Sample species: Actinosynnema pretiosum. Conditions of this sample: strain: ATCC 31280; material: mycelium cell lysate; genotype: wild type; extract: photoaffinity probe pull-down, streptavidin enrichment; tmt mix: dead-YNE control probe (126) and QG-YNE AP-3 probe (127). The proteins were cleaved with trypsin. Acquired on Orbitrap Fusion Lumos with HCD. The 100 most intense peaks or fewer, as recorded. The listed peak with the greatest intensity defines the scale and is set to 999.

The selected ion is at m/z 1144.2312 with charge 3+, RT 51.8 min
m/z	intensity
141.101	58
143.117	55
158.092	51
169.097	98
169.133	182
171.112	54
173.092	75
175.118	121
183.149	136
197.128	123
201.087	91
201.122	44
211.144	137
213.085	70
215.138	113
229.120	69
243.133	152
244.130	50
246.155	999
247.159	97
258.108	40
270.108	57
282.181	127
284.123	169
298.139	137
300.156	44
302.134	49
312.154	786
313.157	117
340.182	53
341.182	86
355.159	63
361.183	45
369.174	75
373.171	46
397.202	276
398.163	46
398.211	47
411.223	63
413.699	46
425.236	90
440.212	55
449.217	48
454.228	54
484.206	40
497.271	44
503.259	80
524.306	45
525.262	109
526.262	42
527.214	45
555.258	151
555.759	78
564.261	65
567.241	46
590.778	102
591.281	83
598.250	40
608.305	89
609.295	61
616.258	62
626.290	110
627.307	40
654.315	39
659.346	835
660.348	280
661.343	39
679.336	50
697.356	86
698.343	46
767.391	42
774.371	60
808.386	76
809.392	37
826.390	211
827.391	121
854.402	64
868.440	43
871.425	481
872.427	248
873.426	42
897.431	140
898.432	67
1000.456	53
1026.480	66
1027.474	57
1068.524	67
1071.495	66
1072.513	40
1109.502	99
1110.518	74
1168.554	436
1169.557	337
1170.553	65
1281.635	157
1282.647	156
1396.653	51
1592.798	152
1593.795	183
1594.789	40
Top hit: LEPLADGATAEAETAAVEVPVDLPAEPDGVAADAR
Conf.: 99%
Modifications: none
Error: -2.0 ppm
Explained intensity: 76%
Bond coverage: 19 of 34
Protein match: biotin carboxylase (KCV87_34620, A0AA45R489)
Position in protein: 654-688
Organism: Actinosynnema pretiosum
Precursor neutral mass: 3429.672 Da
Stretches of unproven order: L1-E2, L4-A5, D6-A8, A10-E11, A12-V19, P20-V21, G29-V30
Matched peaks: internal-PA-CO at 141.101 | internal-AV-CO at 143.117 | y1-NH3 at 158.092 | internal-PA at 169.097 | internal-VP-CO at 169.133 | internal-AV at 171.112 | internal-AT at 173.092 | y1 at 175.118 | internal-PL-CO at 183.149 | internal-VP at 197.128 | internal-AE at 201.087 | internal-VE-CO at 201.122 | internal-PL at 211.144 | internal-PD at 213.085 | a2 at 215.138 | internal-VE at 229.120 | b2 at 243.133 | internal-ATA at 244.130 | y2 at 246.155 | y2 isotope at 247.159 | internal-AAD at 258.108 | internal-PDG at 270.108 | internal-PLA at 282.181 | internal-TAE-H2O at 284.123 | internal-PAE at 298.139 | internal-LAD at 300.156 | internal-TAE at 302.134 | internal-PVD at 312.154 | internal-PVD isotope at 313.157 | b3 at 340.182 | y3 at 361.183 | internal-PDGV at 369.174 | internal-ATAE at 373.171 | internal-EPLA at 411.223 | internal-VEVP at 425.236 | internal-PDGVA at 440.212 | internal-PLADG at 454.228 | y5 at 503.259 | b5 at 524.306 | internal-PLADGA at 525.262 | internal-PLADGA isotope at 526.262 | internal-PAEPDG at 567.241 | y7 at 659.346 | y7 isotope at 660.348 | b8 at 767.391 | y8 at 774.371 | y9-NH3 at 854.402 | b9 at 868.440 | y9 at 871.425 | y9 isotope at 872.427 | y9 2nd isotope at 873.426 | y10 at 1000.456 | b11 at 1068.524 | y11 at 1071.495 | y12 at 1168.554 | y12 isotope at 1169.557 | y12 2nd isotope at 1170.553 | y13 at 1281.635 | y13 isotope at 1282.647 | y14 at 1396.653 | y16 at 1592.798 | y16 isotope at 1593.795 | y16 2nd isotope at 1594.789